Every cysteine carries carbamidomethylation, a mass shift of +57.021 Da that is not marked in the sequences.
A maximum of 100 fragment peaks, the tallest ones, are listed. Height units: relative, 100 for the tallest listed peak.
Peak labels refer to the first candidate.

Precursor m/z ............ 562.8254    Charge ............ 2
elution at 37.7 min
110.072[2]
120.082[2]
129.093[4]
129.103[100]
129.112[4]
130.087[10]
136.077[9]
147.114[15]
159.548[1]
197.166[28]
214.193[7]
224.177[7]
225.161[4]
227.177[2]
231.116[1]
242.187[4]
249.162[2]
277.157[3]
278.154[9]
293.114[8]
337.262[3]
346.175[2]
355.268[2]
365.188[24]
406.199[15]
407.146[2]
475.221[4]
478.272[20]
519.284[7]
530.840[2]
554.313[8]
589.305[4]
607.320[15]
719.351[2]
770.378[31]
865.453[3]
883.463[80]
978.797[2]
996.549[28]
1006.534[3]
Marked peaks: 147.114 is y1 +K, 278.154 is y2 +M, 365.188 is y3 +S, 478.272 is y4 +L, 607.320 is y5 +E, 770.378 is y6 +Y, 883.463 is y7 +L, 996.549 is y8 +I, 242.187 is b2 +KI, 355.268 is b3 +L, 129.103 is y1-H2O, 130.087 is y1-NH3, 589.305 is y5-H2O, 865.453 is y7-H2O, 224.177 is b2-H2O, 225.161 is b2-NH3, 337.262 is b3-H2O, 214.193 is a2, 554.313 is p-NH3++, 227.177 is internal IL, 249.162 is internal LY-CO, 277.157 is internal LY, 293.114 is internal YE, 406.199 is internal LYE, 519.284 is internal ILYE, 136.077 is immonium Y
Proposed peptide: KILYELSMK
Confidence: 99%
Modified residues: none | Molecular formula: C52H89N11O14S | Matched intensity: 88% | Protein's organism: Homo sapiens | Precursor neutral mass: 1123.636 Da | Order taken from the database: none

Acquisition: Organism: Homo sapiens. Fragmentation by HCD.